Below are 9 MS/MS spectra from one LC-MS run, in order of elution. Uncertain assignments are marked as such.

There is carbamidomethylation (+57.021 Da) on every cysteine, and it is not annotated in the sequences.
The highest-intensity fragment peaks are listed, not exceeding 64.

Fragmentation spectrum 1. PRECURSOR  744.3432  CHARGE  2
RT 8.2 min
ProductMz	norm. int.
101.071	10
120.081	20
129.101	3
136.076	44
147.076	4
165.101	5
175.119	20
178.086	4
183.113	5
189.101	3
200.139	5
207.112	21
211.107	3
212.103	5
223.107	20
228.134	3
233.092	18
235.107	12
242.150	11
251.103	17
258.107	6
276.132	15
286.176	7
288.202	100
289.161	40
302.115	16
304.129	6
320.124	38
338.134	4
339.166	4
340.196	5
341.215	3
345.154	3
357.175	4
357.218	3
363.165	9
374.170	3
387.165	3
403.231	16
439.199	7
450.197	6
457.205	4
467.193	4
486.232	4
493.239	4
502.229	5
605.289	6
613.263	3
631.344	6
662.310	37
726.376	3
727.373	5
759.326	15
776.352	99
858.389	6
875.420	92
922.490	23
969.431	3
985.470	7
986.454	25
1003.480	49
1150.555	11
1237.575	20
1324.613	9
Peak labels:
y1 +R: 175.12
y2 +I: 288.20
y3 +D: 403.23
y5 +SD: 605.29
y6 +G: 662.31
y7 +N: 776.35
y8 +V: 875.42
y9 +Q: 1003.48
y10 +F: 1150.56
y11 +S: 1237.58
y12 +S: 1324.61
b2 +YS: 251.10
b3 +S: 338.13
b5 +FQ: 613.26
y7-17: 759.33
y8-17: 858.39
y9-18: 985.47
y9-17: 986.45
y9-18^2: 493.24
b2-18: 233.09
b3-18: 320.12
b4-18: 467.19
a2: 223.11
internal-QV-28: 200.14
internal-SF-28: 207.11
internal-QV: 228.13
internal-SF: 235.11
internal-FQ: 276.13
internal-SFQ-18: 345.15
internal-SFQ: 363.17
internal-SSFQ: 450.20
Imm-Q: 101.07
Imm-F: 120.08
Imm-Y: 136.08
First choice: YSSFQVNGSDDIR [0.99]
Cleavages seen: 11 of 12

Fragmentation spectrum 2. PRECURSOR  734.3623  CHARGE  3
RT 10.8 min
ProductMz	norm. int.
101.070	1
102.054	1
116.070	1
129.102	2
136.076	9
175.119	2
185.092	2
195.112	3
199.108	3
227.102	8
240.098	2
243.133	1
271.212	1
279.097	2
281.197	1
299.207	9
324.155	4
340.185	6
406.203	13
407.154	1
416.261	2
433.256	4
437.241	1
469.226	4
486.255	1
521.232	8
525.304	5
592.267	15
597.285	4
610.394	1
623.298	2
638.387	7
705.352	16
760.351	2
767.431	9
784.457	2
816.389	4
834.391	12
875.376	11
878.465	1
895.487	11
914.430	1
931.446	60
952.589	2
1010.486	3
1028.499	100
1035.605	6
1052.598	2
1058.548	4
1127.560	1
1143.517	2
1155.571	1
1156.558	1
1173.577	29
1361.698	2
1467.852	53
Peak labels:
y1 +R: 175.12
y4 +SSG: 406.20
y5 +D: 521.23
y6 +A: 592.27
y7 +L: 705.35
y8 +E: 834.39
y9 +P: 931.45
y10 +P: 1028.50
y11 +D: 1143.52
b3 +KGI: 299.21
b5 +PE: 525.30
b6 +L: 638.39
b7 +E: 767.43
b8 +Q: 895.49
b9 +Y: 1058.55
b10 +D: 1173.58
y8-18: 816.39
y10-18: 1010.49
b3-18: 281.20
b8-17: 878.47
b10-18: 1155.57
b10-17: 1156.56
a3: 271.21
a6: 610.39
internal-PP: 195.11
internal-PE-28: 199.11
internal-PE: 227.10
internal-EL: 243.13
internal-YD: 279.10
internal-PPE: 324.16
internal-IPE: 340.19
internal-QYD: 407.15
internal-PPEL: 437.24
internal-PELE: 469.23
internal-PELEQ: 597.29
internal-PELEQY: 760.35
Imm-Q: 101.07
Imm-E: 102.05
Imm-Y: 136.08
First choice: KGIPELEQYDPPELADSSGR [0.99]
Cleavages seen: 14 of 19

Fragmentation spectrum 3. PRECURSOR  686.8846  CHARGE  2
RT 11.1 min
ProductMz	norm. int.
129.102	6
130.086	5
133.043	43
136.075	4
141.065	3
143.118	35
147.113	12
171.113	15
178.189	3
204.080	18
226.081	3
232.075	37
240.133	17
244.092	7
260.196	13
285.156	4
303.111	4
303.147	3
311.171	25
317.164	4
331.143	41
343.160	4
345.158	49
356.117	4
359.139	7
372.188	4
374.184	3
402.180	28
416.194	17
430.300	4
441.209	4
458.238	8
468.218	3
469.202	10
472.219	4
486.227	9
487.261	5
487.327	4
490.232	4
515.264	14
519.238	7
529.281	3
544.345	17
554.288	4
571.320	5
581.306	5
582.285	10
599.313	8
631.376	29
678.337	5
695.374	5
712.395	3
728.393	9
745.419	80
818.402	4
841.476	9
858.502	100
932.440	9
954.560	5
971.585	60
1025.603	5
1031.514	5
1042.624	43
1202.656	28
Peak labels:
y1 +K: 147.11
y2 +I: 260.20
y4 +GI: 430.30
y5 +G: 487.33
y6 +G: 544.35
y7 +S: 631.38
y8 +N: 745.42
y9 +L: 858.50
y10 +L: 971.59
y11 +A: 1042.62
y12 +C: 1202.66
b2 +AV: 171.11
b3 +C: 331.14
b4 +A: 402.18
b5 +L: 515.26
y1-18: 129.10
y1-17: 130.09
y8-17: 728.39
y9-17: 841.48
y10-17: 954.56
y11-17: 1025.60
a2: 143.12
a3: 303.15
a4: 374.18
internal-CA-28: 204.08
internal-CA: 232.08
internal-GGGI: 285.16
internal-CAL: 345.16
internal-LNSG: 372.19
Imm-C(cam): 133.04
First choice: AVCALLNSGGGIIK [0.99]
Cleavages seen: 11 of 13

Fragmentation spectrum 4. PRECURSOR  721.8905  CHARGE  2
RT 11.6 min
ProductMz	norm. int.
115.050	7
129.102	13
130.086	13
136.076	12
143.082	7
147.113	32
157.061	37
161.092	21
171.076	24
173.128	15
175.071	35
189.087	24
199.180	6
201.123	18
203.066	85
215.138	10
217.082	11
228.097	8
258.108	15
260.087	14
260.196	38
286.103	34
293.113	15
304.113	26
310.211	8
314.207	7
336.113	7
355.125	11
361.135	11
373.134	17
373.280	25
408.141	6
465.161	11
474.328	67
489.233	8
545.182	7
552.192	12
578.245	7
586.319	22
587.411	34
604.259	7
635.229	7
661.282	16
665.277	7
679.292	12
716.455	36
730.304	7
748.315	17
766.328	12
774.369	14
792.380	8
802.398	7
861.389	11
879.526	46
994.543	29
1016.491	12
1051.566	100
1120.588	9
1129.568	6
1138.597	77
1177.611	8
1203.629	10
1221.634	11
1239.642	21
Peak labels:
y1 +K: 147.11
y5: 586.32
y7 +TD: 802.40
y9 +DV: 1016.49
y10 +L: 1129.57
b2 +TV: 201.12
b3 +L: 314.21
y1-18: 129.10
y1-17: 130.09
a2: 173.13
First choice: TVLLDVTDPENVK [0.90]
Cleavages seen: 6 of 12
Apparently also in the isolation window: SDTSGDYEITLLK, charge 2, m/z 721.36; its peaks: b2 203.07, y2 260.20, b3 304.11, y3 373.28, y4 474.33, y5 587.41, y6 716.46, y8 994.54, y9 1051.57, y10 1138.60, y11 1239.64

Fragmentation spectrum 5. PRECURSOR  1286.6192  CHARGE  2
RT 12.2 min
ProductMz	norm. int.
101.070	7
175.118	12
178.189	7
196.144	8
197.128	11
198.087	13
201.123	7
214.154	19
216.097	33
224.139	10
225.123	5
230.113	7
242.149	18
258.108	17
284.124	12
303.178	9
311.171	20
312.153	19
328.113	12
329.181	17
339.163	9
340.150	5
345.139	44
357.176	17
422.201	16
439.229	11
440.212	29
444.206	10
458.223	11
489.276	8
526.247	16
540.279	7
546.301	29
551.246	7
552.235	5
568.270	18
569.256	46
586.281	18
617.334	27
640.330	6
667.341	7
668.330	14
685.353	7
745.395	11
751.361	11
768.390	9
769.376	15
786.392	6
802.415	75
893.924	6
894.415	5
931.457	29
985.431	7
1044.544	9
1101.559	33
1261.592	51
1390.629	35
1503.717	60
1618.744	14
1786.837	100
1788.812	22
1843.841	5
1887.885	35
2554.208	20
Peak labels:
y1 +R: 175.12
y2 +Q: 303.18
y4 +SV: 489.28
y5 +G: 546.30
y6 +A: 617.33
y7 +Q: 745.40
y8 +G: 802.42
y9 +E: 931.46
y10 +L: 1044.54
y11 +G: 1101.56
y12 +C: 1261.59
y13 +E: 1390.63
y14 +L: 1503.72
y15 +D: 1618.74
y17 +PA: 1786.84
y17^2: 893.92
y18 +T: 1887.89
b2 +QL: 242.15
b3 +S: 329.18
b5 +QE: 586.28
b6 +V: 685.35
b7 +T: 786.39
b2-18: 224.14
b2-17: 225.12
b3-18: 311.17
b3-17: 312.15
b4-18: 439.23
b4-17: 440.21
b5-18: 568.27
b5-17: 569.26
b6-18: 667.34
b6-17: 668.33
b7-18: 768.39
b7-17: 769.38
a1: 101.07
a2: 214.15
internal-SQ-18: 198.09
internal-LS: 201.12
internal-SQ: 216.10
internal-QE-28: 230.11
internal-QE: 258.11
internal-PAD: 284.12
internal-QEV-18: 339.16
internal-SQE: 345.14
internal-QEV: 357.18
internal-SQEV: 444.21
internal-LSQE: 458.22
internal-PADLE: 526.25
First choice: QLSQEVTPADLECGLEGQAGSVQR [0.99]
Cleavages seen: 19 of 23

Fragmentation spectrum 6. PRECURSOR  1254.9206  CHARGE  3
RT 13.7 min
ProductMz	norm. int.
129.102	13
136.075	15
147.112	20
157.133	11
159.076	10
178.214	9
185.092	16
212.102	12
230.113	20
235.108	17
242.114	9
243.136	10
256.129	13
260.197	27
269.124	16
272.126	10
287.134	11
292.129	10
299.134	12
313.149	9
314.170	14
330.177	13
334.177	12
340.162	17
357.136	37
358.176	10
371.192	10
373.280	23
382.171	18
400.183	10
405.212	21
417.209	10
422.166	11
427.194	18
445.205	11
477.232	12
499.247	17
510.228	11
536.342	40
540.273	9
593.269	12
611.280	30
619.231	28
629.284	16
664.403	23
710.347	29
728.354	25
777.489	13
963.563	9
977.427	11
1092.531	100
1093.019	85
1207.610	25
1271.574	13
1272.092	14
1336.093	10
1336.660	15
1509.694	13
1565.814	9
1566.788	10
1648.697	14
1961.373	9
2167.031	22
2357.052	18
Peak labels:
y1 +K: 147.11
y2 +I: 260.20
y3 +L: 373.28
y4 +Y: 536.34
y5 +Q: 664.40
y6 +I: 777.49
y8 +GE: 963.56
y10 +DE: 1207.61
y13 +TEK: 1565.81
y19^2: 1092.53
b3 +GAT: 230.11
b4 +G: 287.13
b5 +A: 358.18
b6 +S: 445.21
b27^2: 1336.09
y1-18: 129.10
y19-17: 2167.03
b3-18: 212.10
b4-18: 269.12
b5-18: 340.16
b6-18: 427.19
b8-18: 629.28
b9-18: 728.35
a5: 330.18
a6: 417.21
internal-TG: 159.08
internal-PS: 185.09
internal-YA: 235.11
internal-PSG: 242.11
internal-IE: 243.14
internal-QY: 292.13
internal-AIE: 314.17
internal-VYA: 334.18
internal-EIQ: 371.19
internal-IQY: 405.21
internal-YAIE: 477.23
Imm-Y: 136.08
First choice: GATGASTTVYAIEANGDPSGDFDTEKDEGEIQYLIK [0.90]
Cleavages seen: 15 of 35

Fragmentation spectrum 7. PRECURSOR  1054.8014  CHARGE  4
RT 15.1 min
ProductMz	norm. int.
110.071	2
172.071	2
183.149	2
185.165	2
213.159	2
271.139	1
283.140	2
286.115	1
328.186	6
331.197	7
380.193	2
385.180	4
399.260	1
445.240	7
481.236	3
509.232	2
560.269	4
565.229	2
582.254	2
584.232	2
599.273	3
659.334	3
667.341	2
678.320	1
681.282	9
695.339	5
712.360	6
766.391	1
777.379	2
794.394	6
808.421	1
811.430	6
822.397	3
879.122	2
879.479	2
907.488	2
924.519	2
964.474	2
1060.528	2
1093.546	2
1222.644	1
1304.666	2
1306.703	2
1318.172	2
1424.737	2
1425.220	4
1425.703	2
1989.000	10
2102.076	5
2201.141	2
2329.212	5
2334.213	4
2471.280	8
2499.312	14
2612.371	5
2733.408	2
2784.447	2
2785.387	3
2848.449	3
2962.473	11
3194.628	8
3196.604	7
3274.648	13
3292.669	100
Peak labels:
y3 +PSK: 331.20
y4 +N: 445.24
y5 +D: 560.27
y6 +V: 659.33
y7 +Y: 822.40
y17: 1989.00
y18 +L: 2102.08
y19 +V: 2201.14
y20 +Q: 2329.21
y22 +GI: 2499.31
y23 +I: 2612.37
y23^2: 1306.70
y25 +GD: 2784.45
y30: 3292.67
b2 +IV: 213.16
b3 +D: 328.19
b7: 712.36
b8 +V: 811.43
b9 +L: 924.52
y30-18: 3274.65
b7-17: 695.34
b9-17: 907.49
a2: 185.17
internal-NG: 172.07
internal-VNG: 271.14
internal-PGQ: 283.14
internal-NGN: 286.12
internal-PPGQ: 380.19
internal-VNGN: 385.18
internal-PPGQE: 509.23
internal-PGQEGD: 584.23
Imm-H: 110.07
First choice: IVDVNGNVLPPGQEGDIGIQVLPNRPFGLFTHYVDNPSK [0.90]
Cleavages seen: 17 of 38

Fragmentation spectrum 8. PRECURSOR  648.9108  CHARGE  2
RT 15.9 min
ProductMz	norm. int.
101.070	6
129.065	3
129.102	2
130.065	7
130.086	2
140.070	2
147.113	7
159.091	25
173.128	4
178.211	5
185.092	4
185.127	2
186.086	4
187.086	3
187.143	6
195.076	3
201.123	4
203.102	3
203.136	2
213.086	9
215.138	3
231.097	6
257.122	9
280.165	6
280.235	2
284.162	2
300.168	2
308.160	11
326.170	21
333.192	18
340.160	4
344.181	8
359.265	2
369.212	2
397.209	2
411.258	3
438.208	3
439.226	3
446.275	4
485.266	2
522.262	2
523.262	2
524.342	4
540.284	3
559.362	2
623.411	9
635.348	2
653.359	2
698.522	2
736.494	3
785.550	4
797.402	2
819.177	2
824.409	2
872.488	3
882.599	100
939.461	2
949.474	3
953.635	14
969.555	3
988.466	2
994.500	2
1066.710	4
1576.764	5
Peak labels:
y1 +K: 147.11
y3 +VL: 359.27
y6 +LLL: 698.52
y7 +S: 785.55
y8 +P: 882.60
y9 +A: 953.64
y10 +L: 1066.71
b2 +ET: 231.10
b3 +L: 344.18
y1-18: 129.10
y1-17: 130.09
b2-18: 213.09
b3-18: 326.17
b4-18: 397.21
a2: 203.10
internal-SL-28: 173.13
internal-PS: 185.09
internal-LA: 185.13
internal-TL-28: 187.14
internal-SL: 201.12
internal-TL: 215.14
internal-LAPS: 369.21
internal-PSLL: 411.26
internal-PSLLL: 524.34
internal-PSLLLV: 623.41
First choice: ETLAPSLLLVLK [0.99]
Cleavages seen: 7 of 11

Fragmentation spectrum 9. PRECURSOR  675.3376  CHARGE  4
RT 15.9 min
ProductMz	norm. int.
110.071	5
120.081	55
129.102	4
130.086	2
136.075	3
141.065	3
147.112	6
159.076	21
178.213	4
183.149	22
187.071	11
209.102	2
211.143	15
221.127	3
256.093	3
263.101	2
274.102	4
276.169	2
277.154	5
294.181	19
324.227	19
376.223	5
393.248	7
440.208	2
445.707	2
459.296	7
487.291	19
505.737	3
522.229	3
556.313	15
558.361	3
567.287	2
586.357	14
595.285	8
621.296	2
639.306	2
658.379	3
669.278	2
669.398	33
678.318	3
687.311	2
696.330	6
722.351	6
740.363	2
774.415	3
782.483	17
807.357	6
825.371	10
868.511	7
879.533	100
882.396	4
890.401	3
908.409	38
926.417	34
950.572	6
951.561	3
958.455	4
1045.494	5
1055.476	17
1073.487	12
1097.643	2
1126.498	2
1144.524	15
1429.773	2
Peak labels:
y5: 658.38
y7 +PL: 868.51
b2 +FD: 263.10
y9-17^2: 556.31
Imm-H: 110.07
Imm-F: 120.08
First choice: FDFLQEVCQHEHFIPLCLPIR [0.60]

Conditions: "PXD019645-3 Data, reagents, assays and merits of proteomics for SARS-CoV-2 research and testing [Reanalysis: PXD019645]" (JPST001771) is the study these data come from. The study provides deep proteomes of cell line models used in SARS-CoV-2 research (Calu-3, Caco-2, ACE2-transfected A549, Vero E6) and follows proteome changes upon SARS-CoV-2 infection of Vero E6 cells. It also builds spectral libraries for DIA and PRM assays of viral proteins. Sample conditions: material: cells. Digestion: trypsin. The data come from Orbitrap Fusion Lumos.